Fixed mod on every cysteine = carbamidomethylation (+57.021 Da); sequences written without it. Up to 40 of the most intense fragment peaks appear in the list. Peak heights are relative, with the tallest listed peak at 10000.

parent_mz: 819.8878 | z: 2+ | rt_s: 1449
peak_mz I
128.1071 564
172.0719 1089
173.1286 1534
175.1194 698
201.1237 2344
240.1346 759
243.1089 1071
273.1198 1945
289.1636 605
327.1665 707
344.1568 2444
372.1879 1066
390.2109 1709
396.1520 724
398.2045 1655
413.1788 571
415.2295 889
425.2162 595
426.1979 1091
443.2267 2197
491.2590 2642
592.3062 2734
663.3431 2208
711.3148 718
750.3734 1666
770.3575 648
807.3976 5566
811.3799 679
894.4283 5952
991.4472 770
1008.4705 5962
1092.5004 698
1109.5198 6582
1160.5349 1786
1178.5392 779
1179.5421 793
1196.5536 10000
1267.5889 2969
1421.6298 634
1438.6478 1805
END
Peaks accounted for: 1196.55 (y12), 1109.52 (y11), 1008.47 (y10), 894.43 (y9), 807.40 (y8), 1267.59 (y13), 592.31 (y5), 491.26 (y4), 344.16 (TGNA internal), 201.12 (b2), 663.34 (y6), 443.23 (b5), 273.12 (TGN internal), 1438.65 (y15), 390.21 (y3), 750.37 (y7), 173.13 (a2), 426.20 (b5-NH3), 172.07 (GN internal), 243.11 (GNA internal), 372.19 (b4), 415.23 (a5), 1179.54 (y12-H2O M+1), 1178.54 (y12-H2O), 991.45 (y10-NH3), 240.13 (b3-H2O), 711.31 (y15-NH3++), 1092.50 (y11-NH3), 175.12 (y1), 811.38 (precursor-NH3++), 770.36 (y16++), 1421.63 (y15-NH3), 289.16 (y2), 425.22 (b5-H2O)
What it could be:
* VTGNASTNSGSATTTNR - secure, 99%
Modifications: none | Formula: C62H107N23O29 | Theoretical neutral mass: 1637.7605 Da | Precursor error: +0.3 ppm | Cleavages seen: 15 of 16 | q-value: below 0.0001 | Precursor neutral mass: 1637.761 Da | Order not shown by the fragments: G3-N4

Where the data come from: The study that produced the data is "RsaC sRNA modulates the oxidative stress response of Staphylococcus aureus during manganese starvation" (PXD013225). Organism: Staphylococcus aureus. The sample: material: cytoplasmic proteins; method: label-free nanoLC-MS/MS. Digestion: trypsin.